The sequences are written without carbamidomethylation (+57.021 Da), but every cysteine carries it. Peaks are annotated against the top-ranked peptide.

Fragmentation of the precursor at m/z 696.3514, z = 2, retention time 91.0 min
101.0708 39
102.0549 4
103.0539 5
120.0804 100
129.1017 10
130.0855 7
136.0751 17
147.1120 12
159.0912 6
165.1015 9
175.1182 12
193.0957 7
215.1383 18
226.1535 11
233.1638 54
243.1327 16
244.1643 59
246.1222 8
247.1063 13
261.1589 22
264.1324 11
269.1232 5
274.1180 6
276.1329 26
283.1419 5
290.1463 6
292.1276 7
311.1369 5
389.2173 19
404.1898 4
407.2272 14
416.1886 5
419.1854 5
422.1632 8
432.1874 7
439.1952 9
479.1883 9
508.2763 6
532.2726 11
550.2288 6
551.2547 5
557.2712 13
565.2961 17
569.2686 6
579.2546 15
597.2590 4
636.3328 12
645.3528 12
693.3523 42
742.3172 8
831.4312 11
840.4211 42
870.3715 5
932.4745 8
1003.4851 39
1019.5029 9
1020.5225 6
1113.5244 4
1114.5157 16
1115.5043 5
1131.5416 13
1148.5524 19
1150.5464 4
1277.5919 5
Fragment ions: 120.0804 is Imm-F, 244.1643 is y2, 233.1638 is a2, 840.4211 is y8, 693.3523 is y7, 101.0708 is Imm-Q, 1003.4851 is y9, 276.1329 is int. FQ, 261.1589 is b2, 389.2173 is b3, 136.0751 is Imm-Y, 565.2961 is y5, 1114.5157 is y10-NH3, 407.2272 is y3, 1131.5416 is y10, 557.2712 is y10-H2O++, 636.3328 is y6, 147.1120 is y1, 226.1535 is y2-H2O, 264.1324 is int. QY-CO, 129.1017 is y1-H2O, 439.1952 is int. FQY, 292.1276 is int. QY, 130.0855 is y1-NH3, 508.2763 is y4, 283.1419 is int. YF-CO, 311.1369 is int. YF, 1113.5244 is y10-H2O
Ranked matches: {"LFQYFGAGTYPK": "high"}
PTMs: none; Calculated mass: 1390.6921 Da; Error: -2.8 ppm; Protein: ATPeF0F (MEDL_62104, A0A8S3V6D8); Position in protein: 90-101; Species: Mytilus edulis; Precursor neutral mass: 1390.688 Da; Order not shown by the fragments: L1-F2

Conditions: Sample from Mytilus edulis. Recorded for this sample: material: digestive gland mitochondria; extract: phosphoprotein enrichment; treatment: hypoxia-reoxygenation (10 min anoxia, 15 min reoxygenation). Digested with trypsin. These spectra were measured on Q Exactive.